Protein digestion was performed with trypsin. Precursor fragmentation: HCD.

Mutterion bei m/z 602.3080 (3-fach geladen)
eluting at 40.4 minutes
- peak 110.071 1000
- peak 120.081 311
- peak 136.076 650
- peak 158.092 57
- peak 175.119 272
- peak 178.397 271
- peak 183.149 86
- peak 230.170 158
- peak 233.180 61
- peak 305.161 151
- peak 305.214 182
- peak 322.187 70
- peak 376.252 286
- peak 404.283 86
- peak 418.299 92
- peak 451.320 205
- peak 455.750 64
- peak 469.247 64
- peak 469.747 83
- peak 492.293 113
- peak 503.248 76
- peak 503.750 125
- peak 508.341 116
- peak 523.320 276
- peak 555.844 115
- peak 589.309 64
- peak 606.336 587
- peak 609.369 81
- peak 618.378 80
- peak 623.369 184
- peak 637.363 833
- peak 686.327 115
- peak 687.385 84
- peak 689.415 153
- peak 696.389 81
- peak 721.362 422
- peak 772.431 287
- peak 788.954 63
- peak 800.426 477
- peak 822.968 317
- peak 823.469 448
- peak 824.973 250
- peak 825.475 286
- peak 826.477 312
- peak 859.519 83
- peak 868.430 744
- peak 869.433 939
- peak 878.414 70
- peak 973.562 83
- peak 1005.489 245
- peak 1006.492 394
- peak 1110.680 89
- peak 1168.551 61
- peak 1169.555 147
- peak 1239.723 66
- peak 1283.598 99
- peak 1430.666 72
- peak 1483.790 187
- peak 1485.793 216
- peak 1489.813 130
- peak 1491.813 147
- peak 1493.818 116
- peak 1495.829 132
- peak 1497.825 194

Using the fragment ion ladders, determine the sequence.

With a charge of 3+, the precursor at m/z 602.3080 amounts to 1803.902 Da as a neutral molecule.

The y series is read from the C-terminus and starts from water plus a proton (19.018):
y1 175.119: +156.101 = R
y2 322.187: +147.068 = F
y4 492.293: +170.106 = a mass that would fit A + V, or G + L/I
y5 606.336: +114.043 = N
y6 721.362: +115.026 = D
y7 868.430: +147.068 = F
y8 1005.489: +137.059 = H
y9 1168.551: +163.062 = Y
Remainder from the last y ion to MH+: 636.36 = residues not identified by this step

In the b series, reading runs from the N-terminus and begins at a proton (1.007):
b1 376.252: +375.245 = A with the terminal +304.21
b2 523.320: +147.068 = F
b3 637.363: +114.043 = N
b4 800.426: +163.063 = Y

From these steps alone: (+304.21)-AFNYHFDN{170.106}FR.

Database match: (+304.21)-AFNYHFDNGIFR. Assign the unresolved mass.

- GI: calculated 170.106, observed 170.106
Total: 1803.902 Da calculated, 1803.902 Da from the precursor.

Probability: 0.99
Peak labels:
| m/z | ion |
|---|---|
| 110.071 | immonium H |
| 637.363 | b3 |
| 868.430 | y7 |
| 136.076 | immonium Y |
| 606.336 | y5 |
| 800.426 | b4 |
| 721.362 | y6 |
| 120.081 | immonium F |
| 772.431 | a4 |
| 376.252 | b1 |
| 523.320 | b2 |
| 175.119 | y1 |
| 1005.489 | y8 |
| 305.214 | tag ion |
| 305.161 | y2-17 |
| 492.293 | y4 |
| 609.369 | a3 |
| 503.248 | y8^2 |
| 322.187 | y2 |
| 589.309 | y5-17 |
| 469.247 | b5^2 |
| 1168.551 | y9 |
| 158.092 | y1-17 |